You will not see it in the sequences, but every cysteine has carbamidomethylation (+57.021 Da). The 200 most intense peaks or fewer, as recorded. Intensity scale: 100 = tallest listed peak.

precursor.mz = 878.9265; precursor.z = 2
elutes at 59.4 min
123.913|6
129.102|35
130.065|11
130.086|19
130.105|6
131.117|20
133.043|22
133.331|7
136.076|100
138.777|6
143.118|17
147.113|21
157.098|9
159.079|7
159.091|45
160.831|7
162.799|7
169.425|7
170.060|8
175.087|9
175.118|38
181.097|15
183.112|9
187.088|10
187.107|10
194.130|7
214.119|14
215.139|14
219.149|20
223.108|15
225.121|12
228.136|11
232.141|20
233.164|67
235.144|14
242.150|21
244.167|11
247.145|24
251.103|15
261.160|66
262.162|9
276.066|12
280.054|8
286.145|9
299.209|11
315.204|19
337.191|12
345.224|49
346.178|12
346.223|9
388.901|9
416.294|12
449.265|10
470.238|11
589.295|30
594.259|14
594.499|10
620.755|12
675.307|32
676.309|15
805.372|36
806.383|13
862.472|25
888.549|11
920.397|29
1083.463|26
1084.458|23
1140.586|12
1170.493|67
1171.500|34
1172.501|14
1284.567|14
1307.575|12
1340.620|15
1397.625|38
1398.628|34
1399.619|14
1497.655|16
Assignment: LFVGGLSYDTDEDGLR
Conf.: confident
Other possibilities: none
Calculated monoisotopic mass: 1755.8315 Da
Precursor mass error: +3.9 ppm
Explained intensity: 54%
Bond coverage: 10 of 15
Protein: RRM domain-containing protein (RRG08_033809, A0AAE0XV53)
Location: 71-86
Ion assignments:
* 129.10 = int. VG-CO
* 130.11 = int. VG-CO M+1
* 136.08 = immonium Y
* 157.10 = int. VG
* 175.12 = y1
* 214.12 = int. VGG
* 219.15 = int. FV-CO
* 223.11 = int. SY-CO
* 228.14 = int. GGL
* 233.16 = a2
* 247.15 = int. FV
* 251.10 = int. SY
* 261.16 = b2
* 262.16 = b2 M+1
* 345.22 = y3
* 589.30 = y5
* 805.37 = y7
* 920.40 = y8
* 1083.46 = y9
* 1084.46 = y9 M+1
* 1170.49 = y10
* 1171.50 = y10 M+1
* 1172.50 = y10 M+2
* 1340.62 = y12
* 1397.63 = y13
* 1398.63 = y13 M+1

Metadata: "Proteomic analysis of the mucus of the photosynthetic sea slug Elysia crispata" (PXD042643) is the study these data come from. Material from Elysia crispata was analysed. The sample: material: mucus; time: adult. Enzyme used for proteolysis: trypsin. Mass spectrometer: Q Exactive. Fragmentation method: HCD.